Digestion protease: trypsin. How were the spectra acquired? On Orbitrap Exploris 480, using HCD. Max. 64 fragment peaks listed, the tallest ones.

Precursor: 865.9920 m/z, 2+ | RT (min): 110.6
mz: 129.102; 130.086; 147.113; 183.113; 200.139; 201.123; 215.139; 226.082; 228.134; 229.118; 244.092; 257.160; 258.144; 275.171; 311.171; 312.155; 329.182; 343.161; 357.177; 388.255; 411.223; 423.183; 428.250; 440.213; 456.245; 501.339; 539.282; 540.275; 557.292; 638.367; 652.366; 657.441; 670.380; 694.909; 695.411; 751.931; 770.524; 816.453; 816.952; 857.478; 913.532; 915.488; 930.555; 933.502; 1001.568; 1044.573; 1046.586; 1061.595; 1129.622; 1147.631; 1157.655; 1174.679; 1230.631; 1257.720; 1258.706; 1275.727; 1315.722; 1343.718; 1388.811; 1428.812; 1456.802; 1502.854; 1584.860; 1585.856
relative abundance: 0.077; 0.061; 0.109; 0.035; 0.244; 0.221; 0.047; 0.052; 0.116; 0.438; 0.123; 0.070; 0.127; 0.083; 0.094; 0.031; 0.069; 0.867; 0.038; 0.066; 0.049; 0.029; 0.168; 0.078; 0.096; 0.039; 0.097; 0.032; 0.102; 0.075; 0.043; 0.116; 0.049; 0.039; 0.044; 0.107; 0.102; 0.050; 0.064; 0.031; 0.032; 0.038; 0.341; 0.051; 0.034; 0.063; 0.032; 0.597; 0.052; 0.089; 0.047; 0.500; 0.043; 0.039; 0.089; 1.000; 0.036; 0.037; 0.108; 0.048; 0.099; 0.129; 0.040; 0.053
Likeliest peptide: VENITLMC[Carbamidomethyl]LRILQK
Probability correct: 90%
Modifications: carbamidomethylation on C8
Elemental formula: C75H135N21O21S2
Calculated monoisotopic mass: 1729.9583 Da
Precursor error: +6.4 ppm
Residues the ladder does not order: none
Assignments: 147.113 [y1] | 275.171 [y2] | 388.255 [y3] | 501.339 [y4] | 657.441 [y5] | 770.524 [y6] | 930.555 [y7] | 1061.595 [y8] | 1174.679 [y9] | 1275.727 [y10] | 638.367 [y10^2] | 1388.811 [y11] | 694.909 [y11^2] | 1502.854 [y12] | 751.931 [y12^2] | 816.453 [y13^2] | 229.118 [b2] | 343.161 [b3] | 456.245 [b4] | 557.292 [b5] | 670.380 [b6] | 1230.631 [b10] | 1343.718 [b11] | 1456.802 [b12] | 1584.860 [b13] | 129.102 [y1-18] | 130.086 [y1-17] | 257.160 [y2-18] | 258.144 [y2-17] | 913.532 [y7-17] | 1044.573 [y8-17] | 1157.655 [y9-17] | 1257.720 [y10-18] | 1258.706 [y10-17] | 539.282 [b5-18] | 652.366 [b6-18] | 201.123 [a2] | 428.250 [a4] | 1315.722 [a11] | 1428.812 [a12] | 857.478 [prec-17^2] | 200.139 [int NI-28] | 215.139 [int IT] | 226.082 [int EN-18] | 228.134 [int NI] | 244.092 [int EN] | 311.171 [int NIT-18] | 329.182 [int NIT] | 357.177 [int ENI] | 695.411 [y11^2 M+1] | 816.952 [y13^2 M+1] | 1585.856 [b13 M+1]